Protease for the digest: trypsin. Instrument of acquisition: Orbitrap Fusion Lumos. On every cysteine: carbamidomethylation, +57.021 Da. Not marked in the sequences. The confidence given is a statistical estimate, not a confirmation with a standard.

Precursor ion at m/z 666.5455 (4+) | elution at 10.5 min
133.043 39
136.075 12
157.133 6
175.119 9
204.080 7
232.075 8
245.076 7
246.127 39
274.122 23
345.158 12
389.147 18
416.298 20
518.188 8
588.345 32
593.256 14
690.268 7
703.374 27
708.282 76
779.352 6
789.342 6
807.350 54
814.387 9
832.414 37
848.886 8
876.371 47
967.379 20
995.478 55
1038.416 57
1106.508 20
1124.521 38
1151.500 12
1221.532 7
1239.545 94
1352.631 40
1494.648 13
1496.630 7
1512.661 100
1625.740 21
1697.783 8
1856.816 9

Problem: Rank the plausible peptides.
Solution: KGDEYDVCAICLDEYEDGDKLR (prob. 99%)

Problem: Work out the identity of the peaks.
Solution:
m/z 175.119: y1
m/z 416.298: y3
m/z 588.345: y5
m/z 703.374: y6
m/z 832.414: y7
m/z 995.478: y8
m/z 1124.521: y9
m/z 1239.545: y10
m/z 1352.631: y11
m/z 1512.661: y12
m/z 1625.740: y13
m/z 848.886: y14++
m/z 1856.816: y15
m/z 593.256: b5
m/z 708.282: b6
m/z 807.350: b7
m/z 967.379: b8
m/z 1038.416: b9
m/z 1151.500: b10
m/z 1106.508: y9-H2O
m/z 1221.532: y10-H2O
m/z 1494.648: y12-H2O
m/z 690.268: b6-H2O
m/z 789.342: b7-H2O
m/z 779.352: a7
m/z 204.080: internal-CA-CO
m/z 232.075: internal-CA
m/z 245.076: internal-DE
m/z 246.127: internal-IC-CO
m/z 274.122: internal-IC
m/z 345.158: internal-CAI
m/z 389.147: internal-CLD
m/z 518.188: internal-CLDE
m/z 133.043: immonium C(cam)
m/z 136.075: immonium Y